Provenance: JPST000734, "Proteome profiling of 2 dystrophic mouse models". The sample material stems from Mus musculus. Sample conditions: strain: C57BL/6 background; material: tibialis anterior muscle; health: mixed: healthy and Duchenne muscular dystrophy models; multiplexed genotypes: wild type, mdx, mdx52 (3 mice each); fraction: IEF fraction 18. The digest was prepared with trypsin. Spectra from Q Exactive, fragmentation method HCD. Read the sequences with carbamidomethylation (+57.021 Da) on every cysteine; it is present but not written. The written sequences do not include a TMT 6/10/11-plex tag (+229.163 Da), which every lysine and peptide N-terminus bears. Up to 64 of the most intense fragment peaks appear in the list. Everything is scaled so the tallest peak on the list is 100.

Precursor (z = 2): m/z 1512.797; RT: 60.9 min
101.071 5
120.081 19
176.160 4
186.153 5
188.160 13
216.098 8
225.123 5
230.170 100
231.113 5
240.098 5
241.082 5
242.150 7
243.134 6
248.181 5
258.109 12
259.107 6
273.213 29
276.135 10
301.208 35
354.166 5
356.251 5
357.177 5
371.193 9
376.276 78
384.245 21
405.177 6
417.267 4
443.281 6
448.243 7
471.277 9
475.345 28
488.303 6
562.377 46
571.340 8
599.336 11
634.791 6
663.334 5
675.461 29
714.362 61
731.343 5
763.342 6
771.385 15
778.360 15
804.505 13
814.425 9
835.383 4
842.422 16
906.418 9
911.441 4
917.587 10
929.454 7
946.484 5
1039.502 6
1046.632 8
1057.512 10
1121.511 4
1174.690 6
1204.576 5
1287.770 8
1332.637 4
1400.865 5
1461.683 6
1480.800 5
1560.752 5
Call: AM(ox)SQDGASQFQEVILQELELSVK
Confidence in the match: 90%
Modified residues: oxidation on M2
Theoretical neutral mass: 3023.5891 Da
Matched intensity: 86%
Bond coverage: 17 of 22
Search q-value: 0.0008
Source protein: UTP--glucose-1-phosphate uridylyltransferase (Ugp2, Q91ZJ5)
Taxon: Mus musculus
Residues whose order the peaks leave open: S3-Q4, S8-Q9, F10-V13
Annotation:
101.071 5 immonium Q
120.081 19 immonium F
176.160 4 ?
186.153 5 ?
188.160 13 ?
216.098 8 internal SQ
225.123 5 internal EL-H2O
230.170 100 whole tag
231.113 5 ?
240.098 5 internal QE-H2O
241.082 5 ?
242.150 7 internal LQ
243.134 6 internal EL
248.181 5 ?
258.109 12 internal QE
259.107 6 ?
273.213 29 a1
276.135 10 internal QF
301.208 35 b1
354.166 5 ?
356.251 5 ?
357.177 5 internal QEV
371.193 9 internal LQE
376.276 78 y1
384.245 21 b2-CH4SO
405.177 6 internal FQE
417.267 4 ?
443.281 6 ?
448.243 7 b2
471.277 9 b3-CH4SO
475.345 28 y2
488.303 6 ?
562.377 46 y3
571.340 8 ?
599.336 11 b4-CH4SO
634.791 6 ?
663.334 5 b4
675.461 29 y4
714.362 61 b5-CH4SO
731.343 5 ?
763.342 6 ?
771.385 15 b6-CH4SO
778.360 15 b5
804.505 13 y5
814.425 9 ?
835.383 4 b6
842.422 16 b7-CH4SO
906.418 9 b7
911.441 4 ?
917.587 10 y6
929.454 7 b8-CH4SO
946.484 5 ?
1039.502 6 ?
1046.632 8 y7
1057.512 10 b9-CH4SO
1121.511 4 b9
1174.690 6 y8
1204.576 5 b10-CH4SO
1287.770 8 y9
1332.637 4 b11-CH4SO
1400.865 5 y10
1461.683 6 b12-CH4SO
1480.800 5 precursor-CH4SO++
1560.752 5 b13-CH4SO